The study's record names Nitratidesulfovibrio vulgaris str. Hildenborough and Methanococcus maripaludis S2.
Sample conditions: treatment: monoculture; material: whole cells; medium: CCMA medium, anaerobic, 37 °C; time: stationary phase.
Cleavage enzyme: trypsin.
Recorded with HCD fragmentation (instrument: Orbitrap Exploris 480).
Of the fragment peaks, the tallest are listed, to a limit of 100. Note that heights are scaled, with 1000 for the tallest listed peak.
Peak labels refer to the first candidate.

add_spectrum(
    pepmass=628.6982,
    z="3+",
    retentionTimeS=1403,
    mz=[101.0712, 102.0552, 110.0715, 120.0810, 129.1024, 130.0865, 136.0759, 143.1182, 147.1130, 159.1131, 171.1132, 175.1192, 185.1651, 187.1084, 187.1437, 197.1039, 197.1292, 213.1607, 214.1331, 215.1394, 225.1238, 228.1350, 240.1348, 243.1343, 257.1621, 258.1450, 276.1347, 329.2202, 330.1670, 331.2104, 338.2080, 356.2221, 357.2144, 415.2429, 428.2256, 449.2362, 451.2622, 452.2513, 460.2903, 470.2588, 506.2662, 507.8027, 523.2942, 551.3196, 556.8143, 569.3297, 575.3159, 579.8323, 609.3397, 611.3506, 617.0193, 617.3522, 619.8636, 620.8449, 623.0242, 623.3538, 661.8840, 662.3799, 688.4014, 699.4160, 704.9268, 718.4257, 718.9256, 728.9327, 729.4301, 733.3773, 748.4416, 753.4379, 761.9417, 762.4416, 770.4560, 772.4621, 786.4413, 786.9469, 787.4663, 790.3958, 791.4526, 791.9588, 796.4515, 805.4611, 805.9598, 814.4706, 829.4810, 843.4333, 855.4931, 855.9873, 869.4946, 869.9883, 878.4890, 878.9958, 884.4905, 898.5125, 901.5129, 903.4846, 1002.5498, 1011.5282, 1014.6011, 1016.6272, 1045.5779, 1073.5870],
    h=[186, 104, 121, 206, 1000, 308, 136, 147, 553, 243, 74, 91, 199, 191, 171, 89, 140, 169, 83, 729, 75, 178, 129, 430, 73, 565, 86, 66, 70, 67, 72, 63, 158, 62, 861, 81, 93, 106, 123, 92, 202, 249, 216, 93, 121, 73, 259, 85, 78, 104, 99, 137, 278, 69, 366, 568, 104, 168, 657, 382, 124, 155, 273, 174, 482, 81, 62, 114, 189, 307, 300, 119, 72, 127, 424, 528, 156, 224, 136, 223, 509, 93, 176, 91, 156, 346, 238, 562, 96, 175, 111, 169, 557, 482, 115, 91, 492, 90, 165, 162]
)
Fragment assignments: 147.11 (y1+), 449.24 (y4+), 225.12 (y4++), 338.21 (y6++), 772.46 (y7+), 728.93 (y14++), 786.44 (y15++), 214.13 (b2+), 428.23 (b4+), 843.43 (b9+), 556.81 (b11++), 661.88 (b13++), 718.43 (b14++), 761.94 (b15++), 805.46 (b16++), 869.49 (b17++), 129.10 (y1-H2O+), 130.09 (y1-NH3+), 257.16 (y2-H2O+), 258.15 (y2-NH3+), 197.10 (b2-NH3+), 753.44 (b15-NH3++), 796.45 (b16-H2O++), 623.02 (parent-NH3+++), 101.07 (immonium Q), 623.35 (parent-NH3+++ M+1), 662.38 (b13++ M+1), 762.44 (b15++ M+1), 786.95 (y15++ M+1)
Candidate sequences:
1. GRVN[Deamidated]GTASVIRPLLSSQK (almost certain)
Mods: deamidation on N4
Chemical formula: C80H142N26O26
Error: +7.4 ppm
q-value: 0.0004
Protein: Phosphoribosylformylglycinamidine synthase subunit PurL (purL, Q6M0T9)
Protein's organism: Methanococcus maripaludis
Neutral mass: 1883.073 Da
Order not fixed by the main ion series: G1-R2, G5-V9, I10-R11